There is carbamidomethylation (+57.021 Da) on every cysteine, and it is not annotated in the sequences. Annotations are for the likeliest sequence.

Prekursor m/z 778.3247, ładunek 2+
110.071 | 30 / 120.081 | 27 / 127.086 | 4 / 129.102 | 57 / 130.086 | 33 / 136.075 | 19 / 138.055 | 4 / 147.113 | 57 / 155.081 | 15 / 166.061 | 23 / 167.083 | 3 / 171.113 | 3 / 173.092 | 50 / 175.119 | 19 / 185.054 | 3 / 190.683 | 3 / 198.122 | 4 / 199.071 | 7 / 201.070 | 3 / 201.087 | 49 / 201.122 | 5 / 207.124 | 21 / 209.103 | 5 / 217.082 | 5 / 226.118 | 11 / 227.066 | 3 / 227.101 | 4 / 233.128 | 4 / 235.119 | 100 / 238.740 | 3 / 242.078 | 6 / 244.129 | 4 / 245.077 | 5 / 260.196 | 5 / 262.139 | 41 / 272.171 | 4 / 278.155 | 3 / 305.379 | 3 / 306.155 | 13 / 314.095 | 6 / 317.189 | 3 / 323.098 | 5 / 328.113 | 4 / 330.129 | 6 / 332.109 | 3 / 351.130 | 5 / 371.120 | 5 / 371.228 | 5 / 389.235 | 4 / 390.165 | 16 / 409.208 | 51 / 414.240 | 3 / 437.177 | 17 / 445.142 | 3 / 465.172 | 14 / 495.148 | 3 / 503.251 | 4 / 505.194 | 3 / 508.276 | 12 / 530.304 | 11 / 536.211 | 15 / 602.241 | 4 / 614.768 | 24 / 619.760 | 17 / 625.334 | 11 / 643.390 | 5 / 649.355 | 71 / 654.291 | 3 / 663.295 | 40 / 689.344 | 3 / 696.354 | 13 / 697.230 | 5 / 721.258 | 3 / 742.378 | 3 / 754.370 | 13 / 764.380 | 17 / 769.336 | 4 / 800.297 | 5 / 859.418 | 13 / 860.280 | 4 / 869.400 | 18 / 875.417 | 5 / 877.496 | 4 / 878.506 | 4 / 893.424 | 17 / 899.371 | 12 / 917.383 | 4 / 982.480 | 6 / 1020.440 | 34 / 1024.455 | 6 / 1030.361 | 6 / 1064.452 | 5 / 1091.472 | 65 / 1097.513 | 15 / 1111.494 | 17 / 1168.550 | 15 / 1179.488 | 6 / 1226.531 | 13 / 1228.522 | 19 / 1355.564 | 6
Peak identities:
mz,ion
147.11,y1 +K
260.20,y2 +L
389.24,y3 +E
649.36,y5 +PY
764.38,y6 +D
893.42,y7 +E
1024.46,y8 +M
1111.49,y9 +S
1226.53,y10 +D
1355.56,y11 +E
201.09,b2 +AE
330.13,b3 +E
129.10,y1-H2O
130.09,y1-NH3
371.23,y3-H2O
875.42,y7-H2O
173.09,a2
314.10,internal EDS-H2O
332.11,internal EDS
390.17,internal PYE
503.25,internal PYEL
505.19,internal EDPY
136.08,imm(Y)
Top hit: AEEDSMEDPYELK
Certainty: almost certain, 99%
Modifications: none | Molecular formula: C65H98N14O28S | Theoretical neutral mass: 1554.6396 Da | Share of listed intensity explained: 34% | Backbone bonds with an ion: 10 of 12 | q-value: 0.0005 | From protein: Protein piccolo (Pclo, Q9QYX7) | Species: Mus musculus | Precursor neutral mass: 1554.635 Da

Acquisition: The sample is from Mus musculus. Protease: trypsin. Mass spectrometer: Q Exactive Plus. Fragmentation method: HCD.